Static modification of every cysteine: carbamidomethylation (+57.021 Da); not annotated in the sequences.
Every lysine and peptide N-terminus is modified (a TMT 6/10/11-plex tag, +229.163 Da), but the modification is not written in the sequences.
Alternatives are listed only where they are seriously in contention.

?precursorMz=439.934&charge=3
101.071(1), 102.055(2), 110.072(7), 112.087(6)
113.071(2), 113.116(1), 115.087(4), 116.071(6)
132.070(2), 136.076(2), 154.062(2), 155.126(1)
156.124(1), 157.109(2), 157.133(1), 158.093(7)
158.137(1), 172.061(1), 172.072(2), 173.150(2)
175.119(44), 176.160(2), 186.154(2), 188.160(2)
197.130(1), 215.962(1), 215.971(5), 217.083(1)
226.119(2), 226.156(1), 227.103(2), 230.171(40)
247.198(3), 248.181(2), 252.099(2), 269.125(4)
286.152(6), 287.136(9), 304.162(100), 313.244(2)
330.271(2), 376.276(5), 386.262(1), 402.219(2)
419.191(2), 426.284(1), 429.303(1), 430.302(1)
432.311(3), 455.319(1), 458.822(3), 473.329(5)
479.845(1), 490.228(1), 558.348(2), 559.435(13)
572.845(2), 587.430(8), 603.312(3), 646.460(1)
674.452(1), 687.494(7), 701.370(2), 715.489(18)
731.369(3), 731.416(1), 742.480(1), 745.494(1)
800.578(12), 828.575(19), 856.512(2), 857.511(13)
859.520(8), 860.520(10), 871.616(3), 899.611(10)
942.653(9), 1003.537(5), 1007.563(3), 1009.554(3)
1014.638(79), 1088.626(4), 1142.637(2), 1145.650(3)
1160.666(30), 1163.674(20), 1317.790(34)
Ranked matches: {"KQLADER": 0.99}
Mods: only the fixed ones; Formula: C51[13C]8H102N14[15N]2O17; Bond coverage: 6 of 6; Source protein: Nuclear mitotic apparatus protein 1 (NUMA1, Q14980); Residues: 221-227
Peak assignments: immonium Q 101.071, immonium E 102.055, immonium R-NH3 112.087, y1-H2O+ 157.109, y1-NH3+ 158.093, y1+ 175.119, cleaved tag 230.171, y2-H2O+ 286.152, y2-NH3+ 287.136, y2+ 304.162, y3+ 419.191, y4+ 490.228, a1+ 559.435, b1+ 587.430, y5+ 603.312, a2+ 687.494, b2+ 715.489, y6+ 731.369, a3+ 800.578, b3+ 828.575, a4+ 871.616, b4+ 899.611, b5+ 1014.638, parent+ 1317.790

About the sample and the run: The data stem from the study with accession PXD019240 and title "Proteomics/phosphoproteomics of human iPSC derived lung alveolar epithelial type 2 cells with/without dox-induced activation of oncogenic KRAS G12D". Source species: Homo sapiens. Sample details: strain: iPSC line with NKX2-1 GFP and SFTPC tdTomato reporters; material: iPSC-derived alveolar epithelial type 2 cells; genotype: doxycycline-inducible KRAS G12D in AAVS1; extract: whole proteome; tmt mix: doxycycline vs vehicle. The protein sample was treated with trypsin for digestion. The peptides were measured on Q Exactive HF-X. Peaks come from MaxQuant's processed lists, in which most multiply charged fragments are given as 1+.